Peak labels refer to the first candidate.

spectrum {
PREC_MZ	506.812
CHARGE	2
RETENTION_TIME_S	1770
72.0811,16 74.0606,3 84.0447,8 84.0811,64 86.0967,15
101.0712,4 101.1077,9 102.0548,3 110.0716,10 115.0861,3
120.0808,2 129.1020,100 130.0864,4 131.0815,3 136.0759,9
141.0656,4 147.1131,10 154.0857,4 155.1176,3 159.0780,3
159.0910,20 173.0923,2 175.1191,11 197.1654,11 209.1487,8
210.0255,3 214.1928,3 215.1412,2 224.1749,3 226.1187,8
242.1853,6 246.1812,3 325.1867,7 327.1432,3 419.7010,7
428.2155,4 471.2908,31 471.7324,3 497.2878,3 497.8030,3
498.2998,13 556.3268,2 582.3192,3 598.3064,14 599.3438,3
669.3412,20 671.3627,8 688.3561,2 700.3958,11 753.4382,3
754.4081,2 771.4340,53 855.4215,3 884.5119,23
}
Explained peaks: 147.1131 [y1 +K]; 246.1812 [y2 +V]; 471.2908 [y4 +PQ]; 599.3438 [y5 +Q]; 700.3958 [y6 +T]; 771.4340 [y7 +A]; 884.5119 [y8 +I]; 242.1853 [b2 +KI]; 129.1020 [y1-H2O]; 130.0864 [y1-NH3]; 582.3192 [y5-NH3]; 754.4081 [y7-NH3]; 224.1749 [b2-H2O]; 101.1077 [a1]; 214.1928 [a2]; 497.8030 [precursor-H2O++]; 498.2998 [precursor-NH3++]; 325.1867 [int PQV]; 72.0811 [immonium V]; 74.0606 [immonium T]; 84.0447 [immonium Q-NH3]; 84.0811 [immonium K-NH3]; 86.0967 [immonium L/I]; 101.0712 [immonium Q]
Top candidate: KIATQPQVK, probability 99%
Monoisotopic mass: 1011.6077 Da
Bonds covered: 7 of 8
From protein: Membrane spanning protein (RAM_02195, A0A9R0NQV5)
Observed mass: 1011.609 Da
Peptide ends: one end was not made by the enzyme
Residues the ladder does not order: P6-Q7

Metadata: Taxon: Amycolatopsis mediterranei S699. Sample details: material: cells. For digestion, trypsin was used. Analysis was carried out on Q Exactive.